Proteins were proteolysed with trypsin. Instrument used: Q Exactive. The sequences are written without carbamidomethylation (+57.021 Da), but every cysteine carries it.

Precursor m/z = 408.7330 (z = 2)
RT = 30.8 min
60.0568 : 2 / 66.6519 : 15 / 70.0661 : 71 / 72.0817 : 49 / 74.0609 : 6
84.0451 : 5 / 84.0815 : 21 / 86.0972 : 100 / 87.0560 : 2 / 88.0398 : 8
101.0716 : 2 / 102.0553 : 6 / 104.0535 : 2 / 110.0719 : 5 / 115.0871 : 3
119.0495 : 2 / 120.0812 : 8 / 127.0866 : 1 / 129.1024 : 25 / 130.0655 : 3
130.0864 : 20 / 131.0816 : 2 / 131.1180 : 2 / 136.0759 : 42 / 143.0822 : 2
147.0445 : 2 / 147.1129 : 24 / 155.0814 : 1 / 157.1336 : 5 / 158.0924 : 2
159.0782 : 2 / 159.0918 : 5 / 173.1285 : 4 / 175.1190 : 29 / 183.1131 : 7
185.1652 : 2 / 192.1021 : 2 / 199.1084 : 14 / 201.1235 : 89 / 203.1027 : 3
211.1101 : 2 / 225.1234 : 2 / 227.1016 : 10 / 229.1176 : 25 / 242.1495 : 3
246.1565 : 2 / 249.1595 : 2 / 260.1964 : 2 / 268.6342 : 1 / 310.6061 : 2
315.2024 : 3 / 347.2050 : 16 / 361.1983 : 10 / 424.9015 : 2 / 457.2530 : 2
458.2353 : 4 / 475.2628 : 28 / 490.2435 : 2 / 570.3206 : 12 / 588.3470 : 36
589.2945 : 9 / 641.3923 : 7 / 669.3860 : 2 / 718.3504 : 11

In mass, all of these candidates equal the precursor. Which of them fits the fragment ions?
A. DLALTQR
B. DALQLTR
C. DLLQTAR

C, that is, DLLQTAR. b and y ion matches: 3 for A, 1 for B and 6 for C.

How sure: high
Peak assignments: 74.0609 [imm(T)] | 84.0451 [imm(Q-NH3)] | 86.0972 [imm(L/I)] | 88.0398 [a(1)] | 101.0716 [imm(Q)] | 158.0924 [y(1)-NH3] | 175.1190 [y(1)] | 201.1235 [a(2)] | 211.1101 [b(2)-H2O] | 229.1176 [b(2)] | 242.1495 [int. LQ] | 246.1565 [y(2)] | 347.2050 [y(3)] | 457.2530 [y(4)-H2O] | 458.2353 [y(4)-NH3] | 475.2628 [y(4)] | 588.3470 [y(5)]